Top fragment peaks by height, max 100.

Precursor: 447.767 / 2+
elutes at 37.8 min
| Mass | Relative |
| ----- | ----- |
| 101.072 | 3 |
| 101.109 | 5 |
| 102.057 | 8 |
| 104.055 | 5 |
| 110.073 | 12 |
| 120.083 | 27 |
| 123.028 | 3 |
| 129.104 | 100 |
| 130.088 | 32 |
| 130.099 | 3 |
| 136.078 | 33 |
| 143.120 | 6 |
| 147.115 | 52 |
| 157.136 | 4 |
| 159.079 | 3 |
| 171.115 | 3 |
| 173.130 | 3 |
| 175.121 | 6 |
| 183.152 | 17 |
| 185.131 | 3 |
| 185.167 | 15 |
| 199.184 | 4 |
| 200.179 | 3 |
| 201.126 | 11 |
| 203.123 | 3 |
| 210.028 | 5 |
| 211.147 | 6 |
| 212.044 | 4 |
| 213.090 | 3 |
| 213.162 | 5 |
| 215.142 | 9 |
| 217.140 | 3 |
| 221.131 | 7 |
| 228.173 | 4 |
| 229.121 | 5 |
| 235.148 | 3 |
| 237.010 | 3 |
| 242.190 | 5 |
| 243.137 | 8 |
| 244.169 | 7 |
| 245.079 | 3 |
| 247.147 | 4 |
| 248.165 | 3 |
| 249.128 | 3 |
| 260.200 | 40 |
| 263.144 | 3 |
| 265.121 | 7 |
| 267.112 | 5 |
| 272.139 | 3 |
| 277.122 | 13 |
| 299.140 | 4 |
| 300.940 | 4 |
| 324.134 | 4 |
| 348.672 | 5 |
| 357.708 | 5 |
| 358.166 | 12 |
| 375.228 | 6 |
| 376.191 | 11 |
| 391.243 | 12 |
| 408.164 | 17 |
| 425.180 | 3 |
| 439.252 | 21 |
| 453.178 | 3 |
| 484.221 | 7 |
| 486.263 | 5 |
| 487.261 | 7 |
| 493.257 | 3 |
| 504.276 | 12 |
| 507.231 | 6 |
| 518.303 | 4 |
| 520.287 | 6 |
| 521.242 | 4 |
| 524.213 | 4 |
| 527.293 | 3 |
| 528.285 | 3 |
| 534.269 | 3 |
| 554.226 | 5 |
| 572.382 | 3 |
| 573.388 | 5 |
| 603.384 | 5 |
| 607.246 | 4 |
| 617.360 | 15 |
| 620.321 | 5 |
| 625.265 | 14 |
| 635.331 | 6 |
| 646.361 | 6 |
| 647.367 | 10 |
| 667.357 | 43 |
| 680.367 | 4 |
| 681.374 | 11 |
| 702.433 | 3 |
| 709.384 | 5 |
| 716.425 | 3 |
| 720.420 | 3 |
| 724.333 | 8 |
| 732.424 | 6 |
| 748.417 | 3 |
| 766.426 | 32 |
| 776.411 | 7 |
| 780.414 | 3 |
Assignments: y1 +K (147.115), y2 +I (260.200), y3 +M (391.243), y4 +E (520.287), y5 +F (667.357), y6 +V (766.426), b2 +KV (228.173), b5 +FEM (635.331), b6 +I (748.417), y1-H2O (129.104), y1-NH3 (130.088), y2-H2O (242.190), b2-NH3 (211.147), b4-NH3 (487.261), a1 (101.109), a2 (200.179), a6 (720.420), prec-NH3++ (439.252), int VFE (376.191), int FEM (408.164), int VFEM (507.231), immonium E (102.057), immonium M (104.055), immonium F (120.083)
Top candidate: KVFEMIK
Match confidence: 99%
Monoisotopic mass: 893.5045 Da
Bond coverage: 6 of 6
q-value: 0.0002
Protein: UvrABC system protein A (uvrA, A0AAW9JU16)
Location: 166-172
Species: Carnobacterium maltaromaticum
Measured neutral mass: 893.519 Da
Order not fixed by the main ion series: none
Likely also present: TGEHEAVLEDLK, charge 3, m/z 447.57; its peaks: b2 (159.079), y3 (375.228), b4 (425.180), y4 (504.276), b5 (554.226), y5 (617.360), b6 (625.265), y6 (716.425), b7 (724.333)

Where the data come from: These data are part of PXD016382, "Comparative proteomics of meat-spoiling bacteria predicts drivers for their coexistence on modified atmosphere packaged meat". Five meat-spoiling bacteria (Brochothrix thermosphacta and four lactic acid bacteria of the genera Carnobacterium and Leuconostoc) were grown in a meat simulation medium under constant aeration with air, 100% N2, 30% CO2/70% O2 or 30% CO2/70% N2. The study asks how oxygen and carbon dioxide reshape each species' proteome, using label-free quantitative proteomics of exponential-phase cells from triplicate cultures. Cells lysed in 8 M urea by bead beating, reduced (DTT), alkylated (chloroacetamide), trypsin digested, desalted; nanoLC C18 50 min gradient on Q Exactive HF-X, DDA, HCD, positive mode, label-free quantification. Experimental condition: material: bacterial cells; medium: meat simulation medium; time: exponential growth phase. The protease used was trypsin. Peptides were fragmented with HCD and the spectra were recorded on Q Exactive HF-X.